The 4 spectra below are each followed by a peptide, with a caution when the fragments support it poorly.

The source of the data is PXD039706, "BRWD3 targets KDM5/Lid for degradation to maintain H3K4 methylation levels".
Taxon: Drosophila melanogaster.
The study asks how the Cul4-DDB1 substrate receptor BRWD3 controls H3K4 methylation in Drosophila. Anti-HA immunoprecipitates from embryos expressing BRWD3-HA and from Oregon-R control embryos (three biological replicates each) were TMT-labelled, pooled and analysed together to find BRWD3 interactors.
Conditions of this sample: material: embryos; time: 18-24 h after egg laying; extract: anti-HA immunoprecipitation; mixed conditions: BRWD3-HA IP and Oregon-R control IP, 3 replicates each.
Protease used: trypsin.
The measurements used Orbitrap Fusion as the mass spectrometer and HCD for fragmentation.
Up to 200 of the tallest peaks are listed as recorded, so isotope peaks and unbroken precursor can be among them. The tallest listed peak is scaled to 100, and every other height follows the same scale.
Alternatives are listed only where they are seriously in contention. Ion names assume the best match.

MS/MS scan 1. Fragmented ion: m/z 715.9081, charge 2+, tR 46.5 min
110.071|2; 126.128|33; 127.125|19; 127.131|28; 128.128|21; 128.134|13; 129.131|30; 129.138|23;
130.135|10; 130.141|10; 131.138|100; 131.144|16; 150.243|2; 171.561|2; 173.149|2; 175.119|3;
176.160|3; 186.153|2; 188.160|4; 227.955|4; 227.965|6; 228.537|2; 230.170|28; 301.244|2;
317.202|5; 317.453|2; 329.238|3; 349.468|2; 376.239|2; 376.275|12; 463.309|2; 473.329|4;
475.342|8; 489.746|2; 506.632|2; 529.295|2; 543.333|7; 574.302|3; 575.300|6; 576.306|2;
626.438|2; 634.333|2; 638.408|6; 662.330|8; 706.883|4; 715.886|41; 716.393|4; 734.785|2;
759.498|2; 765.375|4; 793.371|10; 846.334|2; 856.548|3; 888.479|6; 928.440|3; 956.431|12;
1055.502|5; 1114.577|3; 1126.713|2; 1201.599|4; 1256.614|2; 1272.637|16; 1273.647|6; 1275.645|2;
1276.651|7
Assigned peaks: [(131.14, "reporter ion"), (126.13, "reporter ion"), (129.13, "reporter ion"), (230.17, "intact tag"), (127.13, "reporter ion"), (129.14, "reporter ion"), (128.13, "reporter ion"), (127.13, "reporter ion"), (131.14, "reporter ion"), (128.13, "reporter ion"), (376.28, "y1"), (130.14, "reporter ion"), (130.14, "reporter ion"), (543.33, "b3"), (888.48, "y6"), (473.33, "y2"), (716.39, "y4-H2O"), (329.24, "b1"), (301.24, "a1")]
ID: [TMT6plex]-VVDPGTC[Carbamidomethyl]PK[TMT6plex], probability 0.50

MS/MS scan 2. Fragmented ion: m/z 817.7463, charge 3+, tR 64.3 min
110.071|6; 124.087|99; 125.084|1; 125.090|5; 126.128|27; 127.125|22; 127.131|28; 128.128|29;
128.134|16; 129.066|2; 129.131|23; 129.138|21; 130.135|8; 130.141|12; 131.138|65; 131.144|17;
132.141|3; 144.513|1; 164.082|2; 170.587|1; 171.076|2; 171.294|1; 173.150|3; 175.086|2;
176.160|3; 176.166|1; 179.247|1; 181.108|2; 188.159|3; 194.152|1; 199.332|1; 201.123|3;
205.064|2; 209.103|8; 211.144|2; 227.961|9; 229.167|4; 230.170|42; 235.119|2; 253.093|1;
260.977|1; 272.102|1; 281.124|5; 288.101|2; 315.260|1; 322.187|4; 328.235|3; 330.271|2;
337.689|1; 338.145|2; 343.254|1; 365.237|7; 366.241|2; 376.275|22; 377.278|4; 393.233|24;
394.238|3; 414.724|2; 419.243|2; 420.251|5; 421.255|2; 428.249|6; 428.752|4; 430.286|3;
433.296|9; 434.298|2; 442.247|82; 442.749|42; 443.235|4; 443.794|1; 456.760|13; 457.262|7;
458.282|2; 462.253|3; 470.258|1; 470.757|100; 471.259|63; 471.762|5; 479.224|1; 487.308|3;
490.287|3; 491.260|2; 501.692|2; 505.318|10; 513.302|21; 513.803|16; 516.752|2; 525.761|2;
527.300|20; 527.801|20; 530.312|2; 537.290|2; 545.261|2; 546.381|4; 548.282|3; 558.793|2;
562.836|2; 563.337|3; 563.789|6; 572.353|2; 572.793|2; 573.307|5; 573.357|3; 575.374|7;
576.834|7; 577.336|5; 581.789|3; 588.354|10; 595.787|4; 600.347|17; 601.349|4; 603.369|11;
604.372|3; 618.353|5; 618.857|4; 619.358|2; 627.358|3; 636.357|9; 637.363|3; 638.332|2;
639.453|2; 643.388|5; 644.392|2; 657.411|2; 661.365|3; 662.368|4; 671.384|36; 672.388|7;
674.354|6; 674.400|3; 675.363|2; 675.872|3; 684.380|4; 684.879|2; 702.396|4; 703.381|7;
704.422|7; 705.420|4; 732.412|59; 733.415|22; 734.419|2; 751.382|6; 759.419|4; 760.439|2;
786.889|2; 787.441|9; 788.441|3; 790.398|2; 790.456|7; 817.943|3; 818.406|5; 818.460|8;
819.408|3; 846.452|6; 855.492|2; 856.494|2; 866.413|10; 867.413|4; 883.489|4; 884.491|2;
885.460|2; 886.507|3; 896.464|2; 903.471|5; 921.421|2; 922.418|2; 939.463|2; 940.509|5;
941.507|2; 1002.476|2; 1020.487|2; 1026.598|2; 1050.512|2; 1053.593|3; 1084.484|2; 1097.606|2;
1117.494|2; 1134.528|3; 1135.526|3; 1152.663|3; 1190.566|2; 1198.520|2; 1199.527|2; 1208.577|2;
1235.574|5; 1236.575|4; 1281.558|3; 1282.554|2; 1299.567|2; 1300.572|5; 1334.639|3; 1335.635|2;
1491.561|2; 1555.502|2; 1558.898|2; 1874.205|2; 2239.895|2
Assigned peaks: no assignments
ID: unknown

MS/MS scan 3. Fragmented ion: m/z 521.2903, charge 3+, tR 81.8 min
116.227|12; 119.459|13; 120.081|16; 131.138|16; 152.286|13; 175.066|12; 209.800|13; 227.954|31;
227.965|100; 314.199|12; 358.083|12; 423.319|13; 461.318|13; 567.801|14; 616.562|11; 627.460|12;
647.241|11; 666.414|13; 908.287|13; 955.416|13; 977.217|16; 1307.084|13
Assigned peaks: no assignments
ID: no confident match

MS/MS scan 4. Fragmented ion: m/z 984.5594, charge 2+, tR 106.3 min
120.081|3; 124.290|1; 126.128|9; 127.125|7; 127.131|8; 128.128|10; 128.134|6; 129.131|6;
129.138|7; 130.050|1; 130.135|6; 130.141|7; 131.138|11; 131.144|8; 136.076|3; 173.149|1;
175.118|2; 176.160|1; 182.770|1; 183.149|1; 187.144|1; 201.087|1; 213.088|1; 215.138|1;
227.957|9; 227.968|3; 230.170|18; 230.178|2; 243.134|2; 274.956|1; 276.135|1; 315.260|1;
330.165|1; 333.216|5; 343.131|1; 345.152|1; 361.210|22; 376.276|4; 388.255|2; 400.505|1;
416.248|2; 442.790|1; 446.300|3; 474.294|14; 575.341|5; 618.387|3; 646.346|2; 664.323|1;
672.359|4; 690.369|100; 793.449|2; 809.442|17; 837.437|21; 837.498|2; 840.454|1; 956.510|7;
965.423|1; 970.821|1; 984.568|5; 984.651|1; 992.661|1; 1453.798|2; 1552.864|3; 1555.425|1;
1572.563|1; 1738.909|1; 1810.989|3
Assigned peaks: no assignments
ID: unidentified